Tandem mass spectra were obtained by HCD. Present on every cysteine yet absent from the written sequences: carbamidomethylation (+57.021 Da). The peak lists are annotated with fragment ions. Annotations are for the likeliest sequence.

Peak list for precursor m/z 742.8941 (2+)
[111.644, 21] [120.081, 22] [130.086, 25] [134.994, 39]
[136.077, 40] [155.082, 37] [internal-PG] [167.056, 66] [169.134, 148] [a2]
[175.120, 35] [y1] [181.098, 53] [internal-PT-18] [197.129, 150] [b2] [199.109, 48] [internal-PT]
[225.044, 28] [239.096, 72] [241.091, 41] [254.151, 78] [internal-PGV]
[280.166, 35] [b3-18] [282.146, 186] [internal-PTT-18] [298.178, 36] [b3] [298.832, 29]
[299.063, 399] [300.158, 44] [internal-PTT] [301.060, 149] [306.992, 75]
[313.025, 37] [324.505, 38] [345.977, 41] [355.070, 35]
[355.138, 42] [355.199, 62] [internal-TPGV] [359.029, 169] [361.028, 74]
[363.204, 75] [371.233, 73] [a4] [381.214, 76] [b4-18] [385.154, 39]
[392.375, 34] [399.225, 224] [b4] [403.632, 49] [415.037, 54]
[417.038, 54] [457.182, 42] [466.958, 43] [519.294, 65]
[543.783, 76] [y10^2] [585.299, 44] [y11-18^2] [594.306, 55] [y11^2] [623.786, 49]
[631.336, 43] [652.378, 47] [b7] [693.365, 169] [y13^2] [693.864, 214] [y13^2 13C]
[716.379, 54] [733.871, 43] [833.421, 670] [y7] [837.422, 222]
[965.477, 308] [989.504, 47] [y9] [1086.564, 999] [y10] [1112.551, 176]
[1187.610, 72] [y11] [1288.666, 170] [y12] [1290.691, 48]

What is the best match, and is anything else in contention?
VPTTPGVPMTSLER
Probability correct: 99%

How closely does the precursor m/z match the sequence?
The calculated m/z comes out at 742.8925, for an error of +2.1 ppm.

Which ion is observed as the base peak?
m/z: 1086.564 | Ion: y10 | Description: the last 10 residues (PGVPMTSLER), charge 1+

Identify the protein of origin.
Semaphorin-6D (SEMA6D, Q8NFY4), residues 947 to 960.

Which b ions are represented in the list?
b2, b3, b4 and b7.